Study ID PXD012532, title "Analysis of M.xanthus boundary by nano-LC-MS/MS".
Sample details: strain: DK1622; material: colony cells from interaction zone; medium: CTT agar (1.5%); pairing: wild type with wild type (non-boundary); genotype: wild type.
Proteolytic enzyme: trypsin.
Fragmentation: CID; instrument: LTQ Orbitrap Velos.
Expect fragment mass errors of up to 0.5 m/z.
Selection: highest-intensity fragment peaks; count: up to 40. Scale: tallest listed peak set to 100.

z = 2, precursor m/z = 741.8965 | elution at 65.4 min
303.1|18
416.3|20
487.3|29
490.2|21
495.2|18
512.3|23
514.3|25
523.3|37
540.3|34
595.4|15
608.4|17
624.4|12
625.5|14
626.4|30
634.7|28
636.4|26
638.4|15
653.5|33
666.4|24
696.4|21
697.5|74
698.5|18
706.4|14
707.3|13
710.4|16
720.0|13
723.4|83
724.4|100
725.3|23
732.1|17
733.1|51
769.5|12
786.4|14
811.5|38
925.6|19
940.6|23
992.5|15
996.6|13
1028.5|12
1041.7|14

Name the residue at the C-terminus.
The residue is arginine (R).

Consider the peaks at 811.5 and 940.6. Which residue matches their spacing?
Subtraction gives 129.1, which matches the residue mass of glutamate (E) (129.0).

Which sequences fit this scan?
VDLNTENPIALQR (prob. 0.95)

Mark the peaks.
  303.1 y2
  416.3 y3
  487.3 y4
  697.5 y6
  698.5 y6 13C
  733.1 precursor-H2O++
  769.5 b7-NH3
  786.4 b7
  811.5 y7
  940.6 y8
  996.6 b9
  1041.7 y9

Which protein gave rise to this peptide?
DnaK family protein (MXAN_3474, Q1D6Q3), residues 248 to 260.

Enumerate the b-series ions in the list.
b7 and b9.

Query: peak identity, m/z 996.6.
The ion at m/z 996.6 is b9, corresponding to the first 9 residues (VDLNTENPI), charge 1+.

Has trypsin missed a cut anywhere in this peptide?
Count: 0.